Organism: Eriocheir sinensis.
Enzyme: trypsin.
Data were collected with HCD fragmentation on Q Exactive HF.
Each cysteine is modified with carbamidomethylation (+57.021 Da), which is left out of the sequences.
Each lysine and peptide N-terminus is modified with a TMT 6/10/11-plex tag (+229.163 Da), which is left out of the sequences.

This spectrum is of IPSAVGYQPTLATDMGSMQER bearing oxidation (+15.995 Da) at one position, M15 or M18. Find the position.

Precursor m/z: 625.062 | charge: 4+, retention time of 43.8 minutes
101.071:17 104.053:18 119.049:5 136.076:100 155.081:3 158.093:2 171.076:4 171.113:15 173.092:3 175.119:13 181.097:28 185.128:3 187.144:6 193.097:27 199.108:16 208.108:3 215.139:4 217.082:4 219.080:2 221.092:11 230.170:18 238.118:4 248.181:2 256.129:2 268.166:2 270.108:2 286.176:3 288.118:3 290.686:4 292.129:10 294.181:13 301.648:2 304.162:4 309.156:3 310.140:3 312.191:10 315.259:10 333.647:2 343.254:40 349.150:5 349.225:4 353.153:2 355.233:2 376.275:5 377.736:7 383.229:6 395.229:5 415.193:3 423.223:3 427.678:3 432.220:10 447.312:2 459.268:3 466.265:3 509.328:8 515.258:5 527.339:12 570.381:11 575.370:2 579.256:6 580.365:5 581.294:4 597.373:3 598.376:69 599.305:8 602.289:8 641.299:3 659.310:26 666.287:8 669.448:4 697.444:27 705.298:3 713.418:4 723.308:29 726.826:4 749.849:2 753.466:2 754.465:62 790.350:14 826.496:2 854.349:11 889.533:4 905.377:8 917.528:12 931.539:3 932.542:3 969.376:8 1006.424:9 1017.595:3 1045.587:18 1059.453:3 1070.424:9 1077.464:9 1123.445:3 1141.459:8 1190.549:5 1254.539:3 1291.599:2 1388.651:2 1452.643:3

Site assignment: M18 (IPSAVGYQPTLATDMGSM[+15.9949]QER). Checked against y4 at 579.256, y5 at 666.287 and y6 at 723.308: M18 fits, no fit for M15.

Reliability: 99%
Peak assignments:
- y1, 175.119
- y2, 304.162
- y3, 432.220
- y4, 579.256
- y5, 666.287
- y5^2, 333.647
- y6, 723.308
- y7, 854.349
- y7^2, 427.678
- y8, 969.376
- y9, 1070.424
- y10, 1141.459
- y11, 1254.539
- y13, 1452.643
- y13^2, 726.826
- b1, 343.254
- b3, 527.339
- b4, 598.376
- b5, 697.444
- b6, 754.465
- b7, 917.528
- b8, 1045.587
- y1-17, 158.093
- y3-17, 415.193
- y4-64, 515.258
- y5-64, 602.289
- y5-64^2, 301.648
- y6-64, 659.310
- y6-18, 705.298
- y6-18^2, 353.153
- y7-64, 790.350
- y8-64, 905.377
- y9-64, 1006.424
- y10-64, 1077.464
- y10-18, 1123.445
- y11-64, 1190.549
- y12-64, 1291.599
- y13-64, 1388.651
- b3-18, 509.328
- b4-18, 580.365
- a1, 315.259
- a4, 570.381
- a5, 669.448
- a7, 889.533
- a8, 1017.595
- int(AT-18), 155.081
- int(AV), 171.113
- int(AT), 173.092
- int(PT-18), 181.097
- int(LA), 185.128
- int(TL-28), 187.144
- int(GY-28), 193.097
- int(PT), 199.108
- int(TL), 215.139
- int(TD), 217.082
- int(GY), 221.092
- int(PSA-18), 238.118
- int(PSA), 256.129
- int(TLA-18), 268.166
- int(ATD-18), 270.108
- int(TLA), 286.176
- int(ATD), 288.118
- int(YQ), 292.129
- int(PTL-18), 294.181
- int(PTL), 312.191
- int(GYQ), 349.150
- int(PTLA), 383.229
- int(PTLATD), 599.305
- imm(Q), 101.071
- imm(M), 104.053
- imm(Y), 136.076
- cleaved tag, 230.170